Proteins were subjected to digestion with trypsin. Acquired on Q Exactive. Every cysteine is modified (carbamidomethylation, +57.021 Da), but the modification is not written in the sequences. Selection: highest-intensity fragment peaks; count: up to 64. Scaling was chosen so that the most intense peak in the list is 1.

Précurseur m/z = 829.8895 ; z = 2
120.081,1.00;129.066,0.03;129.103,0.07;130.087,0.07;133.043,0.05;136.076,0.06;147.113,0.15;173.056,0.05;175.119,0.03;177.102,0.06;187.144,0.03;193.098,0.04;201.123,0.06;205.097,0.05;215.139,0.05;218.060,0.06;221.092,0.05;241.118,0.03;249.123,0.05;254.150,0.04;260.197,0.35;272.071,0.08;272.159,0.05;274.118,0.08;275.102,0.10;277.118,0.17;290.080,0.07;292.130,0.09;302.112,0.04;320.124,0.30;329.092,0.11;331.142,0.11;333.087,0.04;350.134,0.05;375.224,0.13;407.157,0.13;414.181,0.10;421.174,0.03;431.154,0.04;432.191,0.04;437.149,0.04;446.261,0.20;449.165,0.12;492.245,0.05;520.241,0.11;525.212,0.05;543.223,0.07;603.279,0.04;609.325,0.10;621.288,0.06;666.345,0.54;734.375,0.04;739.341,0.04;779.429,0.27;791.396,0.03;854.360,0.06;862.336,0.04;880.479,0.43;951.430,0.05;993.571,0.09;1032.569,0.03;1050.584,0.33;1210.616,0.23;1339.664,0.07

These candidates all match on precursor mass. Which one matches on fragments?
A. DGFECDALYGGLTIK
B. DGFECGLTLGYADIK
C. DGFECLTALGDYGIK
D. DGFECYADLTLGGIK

B; DGFECGLTLGYADIK.

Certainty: 0.99
Labelled peaks:
147.113 y1
260.197 y2
375.224 y3
446.261 y4
609.325 y5
666.345 y6
779.429 y7
880.479 y8
993.571 y9
1050.584 y10
1210.616 y11
1339.664 y12
173.056 b2
320.124 b3
449.165 b4
129.103 y1-H2O
130.087 y1-NH3
1032.569 y10-H2O
302.112 b3-H2O
431.154 b4-H2O
862.336 b8-H2O
292.130 a3
421.174 a4
177.102 internal GF-CO
187.144 internal LT-CO
193.098 internal GY-CO
205.097 internal GF
215.139 internal LT
218.060 internal CG
221.092 internal GY
249.123 internal FE-CO
254.150 internal GLT-H2O
272.071 internal EC-H2O
272.159 internal GLT
277.118 internal FE
290.080 internal EC
331.142 internal CGL
350.134 internal YAD
407.157 internal GYAD
432.191 internal CGLT
437.149 internal FEC
120.081 immonium F
133.043 immonium C(cam)
136.076 immonium Y